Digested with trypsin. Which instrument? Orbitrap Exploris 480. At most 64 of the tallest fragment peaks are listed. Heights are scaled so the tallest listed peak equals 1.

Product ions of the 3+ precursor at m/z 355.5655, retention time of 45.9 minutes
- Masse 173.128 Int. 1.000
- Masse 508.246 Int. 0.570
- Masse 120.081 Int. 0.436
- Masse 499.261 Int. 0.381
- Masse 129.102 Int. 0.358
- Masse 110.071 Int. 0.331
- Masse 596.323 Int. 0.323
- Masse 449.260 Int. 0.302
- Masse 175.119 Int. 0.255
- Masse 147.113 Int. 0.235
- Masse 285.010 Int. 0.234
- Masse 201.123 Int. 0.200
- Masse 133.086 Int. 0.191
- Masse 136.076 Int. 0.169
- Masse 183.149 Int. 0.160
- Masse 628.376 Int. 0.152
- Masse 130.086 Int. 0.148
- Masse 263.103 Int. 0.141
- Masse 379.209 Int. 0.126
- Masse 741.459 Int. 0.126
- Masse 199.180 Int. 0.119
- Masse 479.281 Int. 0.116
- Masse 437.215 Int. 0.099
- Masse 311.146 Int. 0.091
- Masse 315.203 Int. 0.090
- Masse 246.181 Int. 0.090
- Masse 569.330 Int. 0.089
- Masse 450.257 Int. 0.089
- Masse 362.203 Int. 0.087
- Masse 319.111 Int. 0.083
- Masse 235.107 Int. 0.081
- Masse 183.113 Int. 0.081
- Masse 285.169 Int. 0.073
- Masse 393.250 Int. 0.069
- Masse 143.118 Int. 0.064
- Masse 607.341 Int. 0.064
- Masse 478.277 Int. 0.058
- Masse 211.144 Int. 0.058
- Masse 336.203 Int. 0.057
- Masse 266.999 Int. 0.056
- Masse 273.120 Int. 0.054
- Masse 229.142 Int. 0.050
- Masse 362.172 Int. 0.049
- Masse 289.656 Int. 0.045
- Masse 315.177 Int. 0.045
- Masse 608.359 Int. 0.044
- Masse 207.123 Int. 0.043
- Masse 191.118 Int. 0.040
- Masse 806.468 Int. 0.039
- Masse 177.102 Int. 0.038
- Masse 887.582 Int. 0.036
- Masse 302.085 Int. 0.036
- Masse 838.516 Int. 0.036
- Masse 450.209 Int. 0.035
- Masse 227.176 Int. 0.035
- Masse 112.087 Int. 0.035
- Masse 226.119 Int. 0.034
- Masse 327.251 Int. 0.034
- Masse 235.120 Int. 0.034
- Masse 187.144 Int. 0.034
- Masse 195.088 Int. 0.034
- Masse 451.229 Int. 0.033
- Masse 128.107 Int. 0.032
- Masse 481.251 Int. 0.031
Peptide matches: {"LLPLANKPAK": 0.90}
Modified residues: none
Molecular formula: C50H89N13O12
Explained intensity: 18%
Cleavages seen: 5 of 9
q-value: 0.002
Explained peaks: y1-H2O at 129.102 | y1 at 147.113 | y2-NH3 at 201.123 | y6 at 628.376 | y1-NH3 at 130.086 | y7 at 741.459 | a2 at 199.180 | y3 at 315.203 | y8 at 838.516 | b2 at 227.176